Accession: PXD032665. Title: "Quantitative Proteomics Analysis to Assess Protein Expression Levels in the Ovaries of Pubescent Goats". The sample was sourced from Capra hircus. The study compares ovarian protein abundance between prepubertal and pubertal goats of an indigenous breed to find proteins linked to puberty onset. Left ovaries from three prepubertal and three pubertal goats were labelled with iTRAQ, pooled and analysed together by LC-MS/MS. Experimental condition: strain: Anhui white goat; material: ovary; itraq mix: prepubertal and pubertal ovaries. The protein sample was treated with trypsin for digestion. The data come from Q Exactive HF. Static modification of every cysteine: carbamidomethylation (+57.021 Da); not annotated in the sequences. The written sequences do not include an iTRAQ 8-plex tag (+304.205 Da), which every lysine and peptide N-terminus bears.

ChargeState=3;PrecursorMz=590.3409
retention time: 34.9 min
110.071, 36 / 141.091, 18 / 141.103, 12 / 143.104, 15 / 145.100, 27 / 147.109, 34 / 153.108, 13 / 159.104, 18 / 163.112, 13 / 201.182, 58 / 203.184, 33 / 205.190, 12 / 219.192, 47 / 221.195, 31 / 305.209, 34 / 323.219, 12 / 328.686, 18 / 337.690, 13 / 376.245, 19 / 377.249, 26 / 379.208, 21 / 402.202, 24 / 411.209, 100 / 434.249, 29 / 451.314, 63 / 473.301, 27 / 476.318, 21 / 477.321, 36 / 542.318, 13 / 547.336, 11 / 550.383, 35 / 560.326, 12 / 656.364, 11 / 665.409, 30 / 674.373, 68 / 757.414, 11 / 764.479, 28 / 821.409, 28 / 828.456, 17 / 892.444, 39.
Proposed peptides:
* PASNM(ox)AIVDVK | 0.98
Molecular formula: C63[13C]14H133N19[15N]2O23S | Intensity explained: 36% | Backbone bonds with an ion: 9 of 10 | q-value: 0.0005 | Stretches of unproven order: P1-A2
Identified fragments: 451.314 [y1 +K], 550.383 [y2 +V], 665.409 [y3 +D], 764.479 [y4 +V], 473.301 [b2 +PA], 560.326 [b3 +S], 674.373 [b4 +N], 821.409 [b5 +M(ox)], 892.444 [b6 +A], 542.318 [b3-H2O], 656.364 [b4-H2O], 757.414 [b5-CH4SO], 305.209 [tag ion]